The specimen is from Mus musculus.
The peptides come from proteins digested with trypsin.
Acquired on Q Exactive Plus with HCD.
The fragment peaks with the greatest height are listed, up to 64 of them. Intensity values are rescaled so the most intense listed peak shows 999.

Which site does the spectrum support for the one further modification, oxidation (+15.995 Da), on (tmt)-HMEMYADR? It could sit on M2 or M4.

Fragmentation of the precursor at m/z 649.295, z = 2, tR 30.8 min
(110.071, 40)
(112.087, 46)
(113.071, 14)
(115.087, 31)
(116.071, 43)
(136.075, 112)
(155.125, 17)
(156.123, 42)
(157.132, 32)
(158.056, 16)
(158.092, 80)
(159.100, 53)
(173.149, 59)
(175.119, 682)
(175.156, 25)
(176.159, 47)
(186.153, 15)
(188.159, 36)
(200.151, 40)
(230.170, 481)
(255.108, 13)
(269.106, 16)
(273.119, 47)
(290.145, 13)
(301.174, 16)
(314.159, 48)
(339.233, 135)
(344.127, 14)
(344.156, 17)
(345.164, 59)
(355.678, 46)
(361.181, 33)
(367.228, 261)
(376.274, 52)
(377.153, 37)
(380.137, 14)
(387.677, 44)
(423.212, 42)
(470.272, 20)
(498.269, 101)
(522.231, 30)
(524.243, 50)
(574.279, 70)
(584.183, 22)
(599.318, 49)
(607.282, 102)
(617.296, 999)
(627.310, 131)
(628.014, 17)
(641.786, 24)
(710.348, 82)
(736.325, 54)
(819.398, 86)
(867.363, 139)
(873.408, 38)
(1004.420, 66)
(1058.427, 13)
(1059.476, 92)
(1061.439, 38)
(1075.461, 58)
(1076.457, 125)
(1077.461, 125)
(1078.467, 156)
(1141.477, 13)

The modification is placed on M4, which gives (tmt)-HMEM(ox)YADR. Take b2+ at 498.269 and b3+ at 627.310: this evidence fits M4 and not M2.

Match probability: 0.99
Interpreted peaks: 617.296 -> p-CH4SO++, 175.119 -> y1+, 230.170 -> tag ion, 367.228 -> b1+, 867.363 -> y7-CH4SO+, 339.233 -> a1+, 627.310 -> b3+, 136.075 -> imm(Y), 607.282 -> y5-CH4SO+, 498.269 -> b2+, 1059.476 -> b7-CH4SO+, 710.348 -> b4-CH4SO+, 158.092 -> y1-NH3+, 736.325 -> y6-CH4SO+, 524.243 -> y4+, 599.318 -> a3+, 273.119 -> y2-NH3+, 112.087 -> imm(R-NH3), 387.677 -> b4++, 110.071 -> imm(H), 873.408 -> b5-CH4SO+, 361.181 -> y3+, 470.272 -> a2+, 344.156 -> y3-NH3+, 290.145 -> y2+